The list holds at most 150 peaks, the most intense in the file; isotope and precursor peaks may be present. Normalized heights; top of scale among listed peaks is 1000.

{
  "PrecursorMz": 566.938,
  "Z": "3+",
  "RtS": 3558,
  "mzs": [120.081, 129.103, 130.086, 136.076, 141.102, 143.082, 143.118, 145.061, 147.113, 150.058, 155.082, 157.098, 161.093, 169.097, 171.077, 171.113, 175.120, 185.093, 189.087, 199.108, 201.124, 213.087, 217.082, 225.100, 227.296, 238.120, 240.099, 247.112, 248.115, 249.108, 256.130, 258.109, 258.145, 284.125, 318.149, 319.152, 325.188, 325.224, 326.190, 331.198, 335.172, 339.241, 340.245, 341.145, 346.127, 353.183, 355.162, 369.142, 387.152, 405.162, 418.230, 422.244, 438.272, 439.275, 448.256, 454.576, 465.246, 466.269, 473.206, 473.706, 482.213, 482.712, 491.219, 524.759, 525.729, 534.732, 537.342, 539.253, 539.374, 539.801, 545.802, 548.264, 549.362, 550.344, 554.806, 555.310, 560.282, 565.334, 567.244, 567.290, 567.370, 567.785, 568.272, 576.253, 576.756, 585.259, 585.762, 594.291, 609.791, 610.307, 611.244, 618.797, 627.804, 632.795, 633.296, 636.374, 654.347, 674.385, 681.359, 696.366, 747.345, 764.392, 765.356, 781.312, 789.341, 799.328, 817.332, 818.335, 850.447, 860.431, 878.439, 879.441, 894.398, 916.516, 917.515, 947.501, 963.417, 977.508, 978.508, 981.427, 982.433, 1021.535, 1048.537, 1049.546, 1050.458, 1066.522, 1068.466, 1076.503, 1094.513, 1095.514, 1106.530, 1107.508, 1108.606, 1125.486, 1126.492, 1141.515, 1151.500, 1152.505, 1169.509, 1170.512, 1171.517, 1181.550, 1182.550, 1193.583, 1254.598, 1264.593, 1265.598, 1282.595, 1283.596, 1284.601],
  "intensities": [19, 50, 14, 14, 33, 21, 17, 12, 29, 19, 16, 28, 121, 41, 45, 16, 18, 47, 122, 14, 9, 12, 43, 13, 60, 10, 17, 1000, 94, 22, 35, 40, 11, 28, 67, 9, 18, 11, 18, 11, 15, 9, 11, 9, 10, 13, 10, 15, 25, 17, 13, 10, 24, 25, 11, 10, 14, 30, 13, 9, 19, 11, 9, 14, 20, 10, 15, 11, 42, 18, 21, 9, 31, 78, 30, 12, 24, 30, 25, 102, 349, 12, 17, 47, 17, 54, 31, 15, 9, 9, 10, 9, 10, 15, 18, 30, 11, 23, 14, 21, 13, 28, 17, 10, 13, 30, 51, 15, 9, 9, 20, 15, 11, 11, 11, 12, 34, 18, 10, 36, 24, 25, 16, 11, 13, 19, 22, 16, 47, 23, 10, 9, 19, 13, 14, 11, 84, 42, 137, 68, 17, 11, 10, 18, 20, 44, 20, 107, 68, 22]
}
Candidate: TSSETSSHPPGTIVAPM
Certainty: almost certain, 99%
PTMs: none
Formula: C71H115N19O27S
Calculated mass: 1697.7931 Da
Intensity explained: 56%
Bonds covered: 9 of 16
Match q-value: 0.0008
Neutral mass: 1697.792 Da
Specificity: one end was not made by the enzyme
What each peak is: 141.102 [internal AP-CO], 143.118 [internal VA-CO], 150.058 [y1], 155.082 [internal PG], 161.093 [a2], 169.097 [internal AP], 171.077 [b2-H2O], 171.113 [internal VA], 189.087 [b2], 217.082 [internal SE], 225.100 [internal SH], 238.120 [internal PGT-H2O], 247.112 [y2], 248.115 [y2 isotope], 256.130 [internal PGT], 258.109 [b3-H2O], 318.149 [y3], 319.152 [y3 isotope], 353.183 [internal PPGT], 387.152 [b4-H2O], 405.162 [b4], 466.269 [internal PPGTI], 525.729 [b11-H2O²⁺], 534.732 [b11²⁺], 565.334 [internal PPGTIV], 576.253 [b12-H2O²⁺], 576.756 [b12-H2O²⁺ isotope], 585.259 [b12²⁺], 585.762 [b12²⁺ isotope], 632.795 [b13-H2O²⁺], 633.296 [b13-H2O²⁺ isotope], 789.341 [a8], 799.328 [b8-H2O], 817.332 [b8], 818.335 [b8 isotope], 1050.458 [b11-H2O], 1068.466 [b11], 1141.515 [a12], 1151.500 [b12-H2O], 1152.505 [b12-H2O isotope], 1169.509 [b12], 1170.512 [b12 isotope], 1171.517 [b12 2nd isotope], 1254.598 [a13], 1264.593 [b13-H2O], 1265.598 [b13-H2O isotope], 1282.595 [b13], 1283.596 [b13 isotope], 1284.601 [b13 2nd isotope]

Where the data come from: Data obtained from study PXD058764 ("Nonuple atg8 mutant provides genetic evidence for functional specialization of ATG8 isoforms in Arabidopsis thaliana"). Material from Arabidopsis thaliana was analysed. Experimental condition: strain: Col-0; material: seedlings, 7-day-old; extract: streptavidin pull-down of biotinylated proteins, on-bead trypsin digest. Digestion protease: trypsin. Mass spectrometer Orbitrap Exploris 480, fragmentation HCD.